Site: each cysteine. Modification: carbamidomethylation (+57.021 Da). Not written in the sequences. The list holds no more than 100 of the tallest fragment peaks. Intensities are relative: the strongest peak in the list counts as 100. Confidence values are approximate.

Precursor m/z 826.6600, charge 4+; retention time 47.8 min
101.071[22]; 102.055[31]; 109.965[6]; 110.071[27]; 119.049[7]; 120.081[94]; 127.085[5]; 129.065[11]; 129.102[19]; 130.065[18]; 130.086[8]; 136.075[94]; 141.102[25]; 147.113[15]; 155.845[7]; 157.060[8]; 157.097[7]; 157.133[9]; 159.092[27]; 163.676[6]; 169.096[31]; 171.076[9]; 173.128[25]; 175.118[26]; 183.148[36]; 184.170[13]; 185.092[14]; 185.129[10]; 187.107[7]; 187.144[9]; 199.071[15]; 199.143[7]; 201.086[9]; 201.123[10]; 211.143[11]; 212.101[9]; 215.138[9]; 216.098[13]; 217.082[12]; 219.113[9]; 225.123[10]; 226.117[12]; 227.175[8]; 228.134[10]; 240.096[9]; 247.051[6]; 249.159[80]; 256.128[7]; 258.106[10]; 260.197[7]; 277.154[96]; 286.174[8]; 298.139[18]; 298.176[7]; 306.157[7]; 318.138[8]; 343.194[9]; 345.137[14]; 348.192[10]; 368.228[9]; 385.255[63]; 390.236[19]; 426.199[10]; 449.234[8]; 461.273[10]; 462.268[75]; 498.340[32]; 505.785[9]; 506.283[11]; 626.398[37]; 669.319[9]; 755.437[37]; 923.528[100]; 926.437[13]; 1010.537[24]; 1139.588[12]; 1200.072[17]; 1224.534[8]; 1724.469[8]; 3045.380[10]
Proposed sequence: YLIATSEQPISAYHAGEWFESPAEQLPIR
Estimated confidence: high
Theoretical neutral mass: 3302.6248 Da; Explained intensity: 77%; Backbone bonds with an ion: 11 of 28; Source protein: serine--tRNA ligase (DASC09_045240, A0AAV5QRX1)
Interpreted peaks: 923.528 (y8); 277.154 (b2); 120.081 (immonium F); 136.075 (immonium Y); 249.159 (a2); 462.268 (y8(2+)); 385.255 (y3); 755.437 (y6); 626.398 (y5); 183.148 (int(PI-28)); 498.340 (y4); 102.055 (immonium E); 169.096 (int(PA)); 110.071 (immonium H); 159.092 (immonium W); 175.118 (y1); 141.102 (int(PA-28)); 173.128 (int(IS-28)); 101.071 (immonium Q); 390.236 (b3); 298.139 (int(PAE)); 199.071 (int(SE-18)); 185.092 (int(SP)); 345.137 (int(SEQ)); 1139.588 (y10); 226.117 (int(QP)); 217.082 (int(SE)); 211.143 (int(PI)); 129.065 (int(AG)); 258.106 (int(EQ)); 201.123 (int(IS)); 185.129 (int(IA)); 461.273 (b4); 426.199 (int(PAEQ)); 157.133 (int(IA-28)); 368.228 (y3-17); 201.086 (int(AE)); 240.096 (int(EQ-18)); 505.785 (y9(2+)); 286.174 (int(IAT)); 227.175 (int(LI)); 157.097 (int(SP-28)); 256.128 (int(SPA)); 298.176 (int(PIS))

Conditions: The material is from Saccharomycopsis capsularis. Sample details: strain: CBS7262; material: cells; time: vegetative growth, 3 days; medium: YPD agar. Protease used: trypsin. Instrument and fragmentation method: Q Exactive, HCD.